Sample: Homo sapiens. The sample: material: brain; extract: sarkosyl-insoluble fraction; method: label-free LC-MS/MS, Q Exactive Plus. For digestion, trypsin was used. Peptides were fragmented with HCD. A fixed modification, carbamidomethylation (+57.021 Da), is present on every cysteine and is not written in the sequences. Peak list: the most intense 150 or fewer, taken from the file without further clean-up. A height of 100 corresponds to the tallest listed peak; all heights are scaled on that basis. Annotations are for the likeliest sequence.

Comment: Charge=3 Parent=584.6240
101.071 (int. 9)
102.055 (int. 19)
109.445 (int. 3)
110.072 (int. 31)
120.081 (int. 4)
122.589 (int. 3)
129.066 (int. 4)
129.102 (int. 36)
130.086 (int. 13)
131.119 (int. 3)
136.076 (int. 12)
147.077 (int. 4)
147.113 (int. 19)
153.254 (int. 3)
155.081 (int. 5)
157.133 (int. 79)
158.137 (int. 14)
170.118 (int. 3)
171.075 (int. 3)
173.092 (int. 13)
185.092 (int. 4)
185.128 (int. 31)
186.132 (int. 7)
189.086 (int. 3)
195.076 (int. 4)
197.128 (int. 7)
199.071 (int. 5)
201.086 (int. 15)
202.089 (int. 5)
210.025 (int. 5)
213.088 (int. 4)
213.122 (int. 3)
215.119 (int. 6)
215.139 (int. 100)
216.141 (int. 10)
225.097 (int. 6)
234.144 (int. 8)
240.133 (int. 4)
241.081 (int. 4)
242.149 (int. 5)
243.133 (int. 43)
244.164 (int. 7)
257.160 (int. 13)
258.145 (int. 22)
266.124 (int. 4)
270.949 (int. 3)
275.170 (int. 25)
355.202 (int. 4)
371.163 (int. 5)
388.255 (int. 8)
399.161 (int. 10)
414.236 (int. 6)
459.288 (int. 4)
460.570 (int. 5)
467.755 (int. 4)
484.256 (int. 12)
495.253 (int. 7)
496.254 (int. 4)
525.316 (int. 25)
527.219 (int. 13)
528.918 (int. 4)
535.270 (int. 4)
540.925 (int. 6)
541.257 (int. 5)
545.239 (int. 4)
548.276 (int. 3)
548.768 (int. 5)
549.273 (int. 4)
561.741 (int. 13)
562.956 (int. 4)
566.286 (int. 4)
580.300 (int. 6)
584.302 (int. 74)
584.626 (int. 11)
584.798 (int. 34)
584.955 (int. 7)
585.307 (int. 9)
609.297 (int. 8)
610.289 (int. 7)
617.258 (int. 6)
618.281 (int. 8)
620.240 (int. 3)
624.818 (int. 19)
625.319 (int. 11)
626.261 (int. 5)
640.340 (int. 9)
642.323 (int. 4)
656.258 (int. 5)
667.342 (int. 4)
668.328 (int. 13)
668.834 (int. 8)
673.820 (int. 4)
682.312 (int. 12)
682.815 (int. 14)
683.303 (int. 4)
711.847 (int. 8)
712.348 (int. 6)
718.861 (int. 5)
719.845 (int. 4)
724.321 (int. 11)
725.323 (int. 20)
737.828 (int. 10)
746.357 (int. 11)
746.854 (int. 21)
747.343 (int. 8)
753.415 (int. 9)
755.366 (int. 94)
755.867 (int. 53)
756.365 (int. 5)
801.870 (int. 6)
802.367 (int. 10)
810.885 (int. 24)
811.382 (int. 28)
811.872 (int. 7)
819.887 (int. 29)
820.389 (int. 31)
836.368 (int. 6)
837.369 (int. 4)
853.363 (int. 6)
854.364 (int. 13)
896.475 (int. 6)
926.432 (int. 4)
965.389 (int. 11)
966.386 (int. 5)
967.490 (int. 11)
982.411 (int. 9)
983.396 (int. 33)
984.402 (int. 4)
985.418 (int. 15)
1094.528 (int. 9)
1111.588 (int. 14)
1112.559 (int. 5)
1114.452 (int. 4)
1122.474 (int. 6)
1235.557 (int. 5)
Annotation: 215.14 -> a2, 755.37 -> y13++, 755.87 -> y13++ iso1, 243.13 -> b2, 129.10 -> y1-H2O, 820.39 -> y14++ iso1, 110.07 -> H immonium, 819.89 -> y14++, 811.38 -> y14-NH3++, 525.32 -> y4, 275.17 -> y2, 810.89 -> y14-H2O++, 258.15 -> y2-NH3, 746.85 -> y13-NH3++, 102.06 -> E immonium, 147.11 -> y1, 624.82 -> y10++, 257.16 -> y2-H2O, 130.09 -> y1-NH3, 668.33 -> y11++, 584.63 -> precursor+++, 746.36 -> y13-H2O++, 625.32 -> y10++ iso1, 399.16 -> int. SSSH, 216.14 -> a2 iso1, 640.34 -> y5, 982.41 -> b9-NH3, 101.07 -> Q immonium, 753.42 -> y6, 388.26 -> y3, 668.83 -> y11++ iso1, 711.85 -> y12++, 712.35 -> y12++ iso1, 225.10 -> int. SH, 242.15 -> int. IQ, 756.37 -> y13++ iso2, 266.12 -> int. HQ
Interpretation: LESSSHQETLDHIQK
Reliability: 99%
Mods: none
Theoretical neutral mass: 1750.8486 Da
Precursor error: +0.9 ppm
Intensity explained: 48%
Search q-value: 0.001
From protein: DBIRD complex subunit ZNF326 (ZNF326, Q5BKZ1)
Organism: Homo sapiens
Neutral mass: 1750.850 Da
Specificity: one end was not made by the enzyme